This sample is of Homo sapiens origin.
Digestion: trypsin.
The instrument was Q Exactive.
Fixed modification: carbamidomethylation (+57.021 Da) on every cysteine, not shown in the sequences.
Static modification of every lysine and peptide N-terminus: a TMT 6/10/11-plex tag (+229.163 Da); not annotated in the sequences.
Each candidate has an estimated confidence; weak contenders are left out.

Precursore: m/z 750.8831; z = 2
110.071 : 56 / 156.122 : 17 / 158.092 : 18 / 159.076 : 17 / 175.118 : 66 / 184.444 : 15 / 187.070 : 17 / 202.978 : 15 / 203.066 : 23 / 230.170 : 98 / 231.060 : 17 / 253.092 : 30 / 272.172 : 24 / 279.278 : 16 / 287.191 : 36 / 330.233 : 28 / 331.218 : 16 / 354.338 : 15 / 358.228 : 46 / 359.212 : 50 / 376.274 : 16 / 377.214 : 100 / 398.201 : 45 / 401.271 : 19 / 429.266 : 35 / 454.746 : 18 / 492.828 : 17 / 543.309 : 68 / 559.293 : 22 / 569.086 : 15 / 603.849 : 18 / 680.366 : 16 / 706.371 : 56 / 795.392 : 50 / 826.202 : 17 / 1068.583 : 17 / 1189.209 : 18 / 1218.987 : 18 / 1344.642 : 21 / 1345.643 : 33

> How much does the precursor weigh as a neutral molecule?
By the relation M = (m/z − 1.00728) × 2, M is 1499.752 Da.

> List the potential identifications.
GAANHDLTDTTR [almost certain, 99%]

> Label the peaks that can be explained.
175.118 (y1 +R), 377.214 (y3 +TT), 706.371 (y6 +LTD), 287.191 (b1 +G), 358.228 (b2 +A), 429.266 (b3 +A), 543.309 (b4 +N), 680.366 (b5 +H), 795.392 (b6 +D), 398.201 (b6²⁺), 454.746 (b7²⁺ +L), 158.092 (y1-NH3), 330.233 (a2), 401.271 (a3), 253.092 (int(HD)), 110.071 (imm. H), 230.170 (whole tag)

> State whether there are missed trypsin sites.
No, none.

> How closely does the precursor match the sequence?
-1.0 ppm, based on a calculated m/z of 750.8838.

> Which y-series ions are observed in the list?
y1, y3 and y6.

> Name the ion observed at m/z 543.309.
The identity of the m/z 543.309 peak is b4: the first 4 residues (GAAN), charge 1+.